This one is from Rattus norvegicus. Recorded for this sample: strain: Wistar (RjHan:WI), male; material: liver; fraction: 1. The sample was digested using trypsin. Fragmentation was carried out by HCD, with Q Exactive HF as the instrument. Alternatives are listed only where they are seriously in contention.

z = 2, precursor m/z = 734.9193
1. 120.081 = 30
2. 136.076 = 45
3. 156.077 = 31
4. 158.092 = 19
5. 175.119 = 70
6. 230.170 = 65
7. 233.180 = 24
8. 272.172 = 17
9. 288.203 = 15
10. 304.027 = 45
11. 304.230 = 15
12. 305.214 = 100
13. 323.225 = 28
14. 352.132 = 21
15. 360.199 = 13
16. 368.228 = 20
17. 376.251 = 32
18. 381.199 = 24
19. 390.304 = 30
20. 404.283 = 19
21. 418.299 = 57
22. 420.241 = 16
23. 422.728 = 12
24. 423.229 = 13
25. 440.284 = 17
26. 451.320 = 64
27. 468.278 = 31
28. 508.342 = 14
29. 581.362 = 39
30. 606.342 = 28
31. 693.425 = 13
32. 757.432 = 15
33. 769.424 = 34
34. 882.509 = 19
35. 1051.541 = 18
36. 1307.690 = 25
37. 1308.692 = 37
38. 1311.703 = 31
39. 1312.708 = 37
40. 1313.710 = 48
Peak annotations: 175.119 = y1 +R; 360.199 = y3 +GQ; 757.432 = y7; 1051.541 = y9 +YM; 418.299 = b1 +[TMTpro]-L; 581.362 = b2 +Y; 769.424 = b4 +MG; 882.509 = b5 +L; 158.092 = y1-NH3; 390.304 = a1; 352.132 = int(YMG); 136.076 = Y immonium; 305.214 = cleaved tag
Match: [TMTpro]-LYMGLVQGQR [0.99]
Molecular formula: C59[13C]7H110N16[15N]2O17S
Calculated mass: 1467.8193 Da
Matched intensity: 39%
Bonds covered: 7 of 9
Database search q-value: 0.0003
From protein: Metabolism of cobalamin associated A (Mmaa, A0ABK0LT57)
Taxon: Rattus norvegicus
Observed mass: 1467.824 Da
Order taken from the database: V6-Q7, G8-Q9